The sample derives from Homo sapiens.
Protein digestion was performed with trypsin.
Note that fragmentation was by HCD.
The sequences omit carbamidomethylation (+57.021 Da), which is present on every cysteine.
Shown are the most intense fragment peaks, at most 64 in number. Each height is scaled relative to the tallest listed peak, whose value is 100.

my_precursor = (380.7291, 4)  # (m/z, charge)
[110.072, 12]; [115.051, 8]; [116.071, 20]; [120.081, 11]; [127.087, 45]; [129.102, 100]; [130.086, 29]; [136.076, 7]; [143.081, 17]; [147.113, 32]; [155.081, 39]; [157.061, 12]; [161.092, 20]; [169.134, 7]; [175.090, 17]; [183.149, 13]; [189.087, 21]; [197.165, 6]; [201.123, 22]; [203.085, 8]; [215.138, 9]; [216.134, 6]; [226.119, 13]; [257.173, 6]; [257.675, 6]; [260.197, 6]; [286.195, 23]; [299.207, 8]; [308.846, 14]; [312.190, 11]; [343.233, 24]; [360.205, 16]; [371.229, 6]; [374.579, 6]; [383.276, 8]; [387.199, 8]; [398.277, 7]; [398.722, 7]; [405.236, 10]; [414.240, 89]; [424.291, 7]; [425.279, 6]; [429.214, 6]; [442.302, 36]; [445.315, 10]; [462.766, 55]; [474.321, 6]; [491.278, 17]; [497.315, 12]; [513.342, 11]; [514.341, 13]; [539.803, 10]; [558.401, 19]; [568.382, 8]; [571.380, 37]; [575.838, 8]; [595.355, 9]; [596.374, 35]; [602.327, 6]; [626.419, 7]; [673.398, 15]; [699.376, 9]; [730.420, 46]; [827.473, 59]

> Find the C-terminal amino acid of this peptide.
Lysine (K).

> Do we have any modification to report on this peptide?
No modification to report.

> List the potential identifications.
KTLVPGPPGSSRPVK [confident, 99%]

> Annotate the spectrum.
127.087 is internal-PG-CO, 129.102 is y1-H2O+, 130.086 is y1-NH3+, 147.113 is y1+, 155.081 is internal-PG, 215.138 is internal-TL, 308.846 is y9+++, 343.233 is b3+, 360.205 is y11+++, 405.236 is y8-H2O++, 414.240 is y8++, 424.291 is b4-H2O+, 425.279 is b4-NH3+, 442.302 is b4+, 462.766 is y9++, 491.278 is y10++, 539.803 is y11++, 568.382 is a6+, 596.374 is b6+, 673.398 is y6+, 730.420 is y7+, 827.473 is y8+

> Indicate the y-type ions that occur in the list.
y1, y6, y7, y8, y9, y10 and y11.

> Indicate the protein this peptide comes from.
Peptidyl-prolyl cis-trans isomerase FKBP8 (FKBP8, Q14318), residues 105 to 119.